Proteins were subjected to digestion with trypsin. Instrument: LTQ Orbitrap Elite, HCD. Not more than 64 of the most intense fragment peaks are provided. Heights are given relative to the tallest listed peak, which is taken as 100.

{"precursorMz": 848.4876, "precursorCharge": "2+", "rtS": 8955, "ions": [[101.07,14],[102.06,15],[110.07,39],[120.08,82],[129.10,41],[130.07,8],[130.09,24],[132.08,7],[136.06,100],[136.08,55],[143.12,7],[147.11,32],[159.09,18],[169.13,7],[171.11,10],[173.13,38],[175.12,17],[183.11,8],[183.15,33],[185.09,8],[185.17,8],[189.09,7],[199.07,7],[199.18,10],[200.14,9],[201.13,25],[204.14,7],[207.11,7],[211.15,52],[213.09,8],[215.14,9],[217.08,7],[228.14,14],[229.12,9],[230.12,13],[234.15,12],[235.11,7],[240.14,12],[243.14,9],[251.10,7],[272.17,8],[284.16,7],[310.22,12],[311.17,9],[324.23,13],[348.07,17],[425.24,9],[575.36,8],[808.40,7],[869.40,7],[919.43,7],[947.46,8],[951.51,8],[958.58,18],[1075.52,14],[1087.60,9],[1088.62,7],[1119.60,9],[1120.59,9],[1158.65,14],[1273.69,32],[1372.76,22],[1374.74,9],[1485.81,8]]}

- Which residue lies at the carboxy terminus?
  R = arginine.

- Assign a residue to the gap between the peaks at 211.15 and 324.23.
  With a residue mass of 113.08, leucine or isoleucine (L/I) matches the gap of 113.08.

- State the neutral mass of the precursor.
  The expression (m/z − 1.00728) × 2 evaluates to 1694.961 Da.

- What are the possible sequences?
  LPIVDAEGNLVSLISR, 0.99

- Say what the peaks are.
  {"211.15": "b2", "183.15": "a2", "1273.69": "y12", "1372.76": "y13", "958.58": "y9", "175.12": "y1", "102.06": "immonium E", "1158.65": "y11", "324.23": "b3", "310.22": "internal PIV", "1087.60": "y10", "425.24": "internal PIVD", "575.36": "y5"}